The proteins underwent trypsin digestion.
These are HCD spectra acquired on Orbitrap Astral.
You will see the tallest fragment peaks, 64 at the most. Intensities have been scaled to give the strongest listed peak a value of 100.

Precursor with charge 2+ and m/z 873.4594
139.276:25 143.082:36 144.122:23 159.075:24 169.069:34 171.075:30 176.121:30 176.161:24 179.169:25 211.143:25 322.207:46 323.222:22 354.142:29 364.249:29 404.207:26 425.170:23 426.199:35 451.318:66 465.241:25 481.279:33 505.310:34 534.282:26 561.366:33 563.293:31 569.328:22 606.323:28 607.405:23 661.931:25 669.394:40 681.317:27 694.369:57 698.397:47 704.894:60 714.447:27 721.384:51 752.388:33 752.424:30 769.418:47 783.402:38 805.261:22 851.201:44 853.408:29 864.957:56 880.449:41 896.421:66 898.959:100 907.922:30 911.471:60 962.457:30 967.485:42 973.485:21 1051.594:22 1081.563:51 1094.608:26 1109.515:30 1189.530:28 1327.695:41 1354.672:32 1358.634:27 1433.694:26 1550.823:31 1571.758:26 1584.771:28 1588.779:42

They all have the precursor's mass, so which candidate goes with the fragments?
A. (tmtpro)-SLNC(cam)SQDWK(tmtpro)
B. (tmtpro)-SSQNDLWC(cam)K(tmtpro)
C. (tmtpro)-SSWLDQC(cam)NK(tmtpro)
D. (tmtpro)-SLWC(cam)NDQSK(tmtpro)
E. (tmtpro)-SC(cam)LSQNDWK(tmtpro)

Candidate E: (tmtpro)-SC(cam)LSQNDWK(tmtpro). Matched b and y ion counts: 4 for A, 3 for B, 3 for C, 2 for D and 7 for E.

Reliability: very high
Peak annotations:
- 364.249: a1
- 451.318: y1
- 752.388: b4
- 752.424: y3
- 880.449: b5
- 1081.563: y6
- 1109.515: b7
- 1354.672: y8